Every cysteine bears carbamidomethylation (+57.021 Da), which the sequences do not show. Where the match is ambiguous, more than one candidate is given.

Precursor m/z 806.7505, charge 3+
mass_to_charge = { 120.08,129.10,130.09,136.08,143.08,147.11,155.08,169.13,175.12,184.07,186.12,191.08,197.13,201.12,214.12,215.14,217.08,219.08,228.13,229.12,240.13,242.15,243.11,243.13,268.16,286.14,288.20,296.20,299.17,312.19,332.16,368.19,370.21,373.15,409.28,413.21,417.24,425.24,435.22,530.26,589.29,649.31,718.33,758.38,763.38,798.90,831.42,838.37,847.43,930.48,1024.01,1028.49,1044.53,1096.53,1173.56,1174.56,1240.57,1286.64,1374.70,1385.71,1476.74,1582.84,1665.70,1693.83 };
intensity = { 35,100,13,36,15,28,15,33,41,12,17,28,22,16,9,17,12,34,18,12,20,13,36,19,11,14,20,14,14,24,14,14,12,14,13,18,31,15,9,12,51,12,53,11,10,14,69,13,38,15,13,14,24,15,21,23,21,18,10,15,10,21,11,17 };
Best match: SMITAGFEPVVIENVLEGDELR, high
Molecular formula: C106H172N26O36S | Precursor error: +6.1 ppm | Bond coverage: 13 of 21 | Species: Homo sapiens | Neutral mass: 2417.230 Da
Assignments:
- y1 +R, 175.12
- y2 +L, 288.20
- y3 +E, 417.24
- y5 +GD, 589.29
- y6 +E, 718.33
- y7 +L, 831.42
- y8 +V, 930.48
- y9 +N, 1044.53
- y10 +E, 1173.56
- y11 +I, 1286.64
- y12 +V, 1385.71
- b2 +SM, 219.08
- b3 +I, 332.16
- b13, 1374.70
- y15-NH3(2+), 847.43
- a2, 191.08
- int(PVV), 296.20
- int(PVVI), 409.28
- int(EPVV), 425.24
- imm(F), 120.08
- y10 iso1, 1174.56

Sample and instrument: The specimen is from Homo sapiens. Sample details: clinical group: histologically normal; time: fetal; material: testis; extract: basic reversed-phase peptide fractionation; method: basic reversed-phase fractionation, LTQ Orbitrap Elite; fraction: 09. Digestion protease: trypsin. The peptide ions were fragmented by HCD.